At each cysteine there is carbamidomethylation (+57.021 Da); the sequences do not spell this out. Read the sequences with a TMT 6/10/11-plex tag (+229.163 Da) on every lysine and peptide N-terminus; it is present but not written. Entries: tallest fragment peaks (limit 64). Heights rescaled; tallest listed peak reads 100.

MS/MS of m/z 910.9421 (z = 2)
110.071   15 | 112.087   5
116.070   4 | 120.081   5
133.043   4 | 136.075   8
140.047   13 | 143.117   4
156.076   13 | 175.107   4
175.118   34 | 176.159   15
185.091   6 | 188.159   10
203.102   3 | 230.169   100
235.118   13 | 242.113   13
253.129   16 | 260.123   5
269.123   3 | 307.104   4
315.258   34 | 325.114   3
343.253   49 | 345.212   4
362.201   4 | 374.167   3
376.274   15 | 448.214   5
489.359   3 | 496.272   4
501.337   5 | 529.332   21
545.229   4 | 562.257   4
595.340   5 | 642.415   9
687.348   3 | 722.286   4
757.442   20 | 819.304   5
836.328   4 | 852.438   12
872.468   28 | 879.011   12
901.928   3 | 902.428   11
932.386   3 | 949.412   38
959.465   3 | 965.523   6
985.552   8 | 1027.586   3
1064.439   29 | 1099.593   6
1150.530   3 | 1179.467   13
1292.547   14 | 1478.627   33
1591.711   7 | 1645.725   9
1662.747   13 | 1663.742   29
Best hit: IWLDDLNCNGSER
Est. probability: 99%
Monoisotopic mass: 1819.8726 Da
Precursor error: -1.6 ppm
Cleavages seen: 10 of 12
Taxon: Nematostella vectensis
Residues the ladder does not order: G10-E12
Peaks accounted for:
110.071   15 (unassigned) | 112.087   5 (Imm-R-17)
116.070   4 (unassigned) | 120.081   5 (unassigned)
133.043   4 (Imm-C(cam)) | 136.075   8 (unassigned)
140.047   13 (unassigned) | 143.117   4 (unassigned)
156.076   13 (unassigned) | 175.107   4 (unassigned)
175.118   34 (y(1)) | 176.159   15 (unassigned)
185.091   6 (unassigned) | 188.159   10 (unassigned)
203.102   3 (unassigned) | 230.169   100 (whole tag)
235.118   13 (unassigned) | 242.113   13 (unassigned)
253.129   16 (unassigned) | 260.123   5 (unassigned)
269.123   3 (unassigned) | 307.104   4 (unassigned)
315.258   34 (a(1)) | 325.114   3 (unassigned)
343.253   49 (b(1)) | 345.212   4 (unassigned)
362.201   4 (unassigned) | 374.167   3 (y(3)-17)
376.274   15 (unassigned) | 448.214   5 (y(4))
489.359   3 (unassigned) | 496.272   4 (unassigned)
501.337   5 (a(2)) | 529.332   21 (b(2))
545.229   4 (y(5)-17) | 562.257   4 (y(5))
595.340   5 (unassigned) | 642.415   9 (b(3))
687.348   3 (unassigned) | 722.286   4 (y(6))
757.442   20 (b(4)) | 819.304   5 (y(7)-17)
836.328   4 (y(7)) | 852.438   12 (unassigned)
872.468   28 (b(5)) | 879.011   12 (unassigned)
901.928   3 (p-18(2+)) | 902.428   11 (p-17(2+))
932.386   3 (y(8)-17) | 949.412   38 (y(8))
959.465   3 (unassigned) | 965.523   6 (unassigned)
985.552   8 (b(6)) | 1027.586   3 (unassigned)
1064.439   29 (y(9)) | 1099.593   6 (b(7))
1150.530   3 (unassigned) | 1179.467   13 (y(10))
1292.547   14 (y(11)) | 1478.627   33 (y(12))
1591.711   7 (unassigned) | 1645.725   9 (unassigned)
1662.747   13 (unassigned) | 1663.742   29 (unassigned)

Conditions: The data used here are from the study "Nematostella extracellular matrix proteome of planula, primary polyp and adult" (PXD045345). The biological material was derived from Nematostella vectensis. Peptides were produced with trypsin as the protease. Acquisition was done on Q Exactive.